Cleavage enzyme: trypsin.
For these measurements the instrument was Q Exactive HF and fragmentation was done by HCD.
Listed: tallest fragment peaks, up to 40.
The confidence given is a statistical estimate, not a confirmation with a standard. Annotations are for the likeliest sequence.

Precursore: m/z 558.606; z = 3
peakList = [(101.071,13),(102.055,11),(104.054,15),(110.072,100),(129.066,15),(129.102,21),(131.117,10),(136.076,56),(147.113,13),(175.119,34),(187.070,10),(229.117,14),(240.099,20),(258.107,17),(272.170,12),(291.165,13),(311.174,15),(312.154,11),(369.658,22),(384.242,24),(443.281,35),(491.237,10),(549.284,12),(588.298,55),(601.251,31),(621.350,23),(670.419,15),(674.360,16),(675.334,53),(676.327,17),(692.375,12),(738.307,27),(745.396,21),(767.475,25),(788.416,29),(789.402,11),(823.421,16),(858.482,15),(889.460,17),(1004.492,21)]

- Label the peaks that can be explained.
  102.055 = immonium E | 104.054 = immonium M | 110.072 = immonium H | 175.119 = y1+ | 311.174 = b5++ | 369.658 = y5++ | 601.251 = y4+ | 621.350 = b5+ | 692.375 = b6+ | 738.307 = y5+ | 823.421 = b7+

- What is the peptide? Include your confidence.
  {"RHIVDAMLHC(cam)HER": 0.99}

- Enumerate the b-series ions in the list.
  b5, b6 and b7.

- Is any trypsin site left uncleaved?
  The number of missed sites is 1: after R1.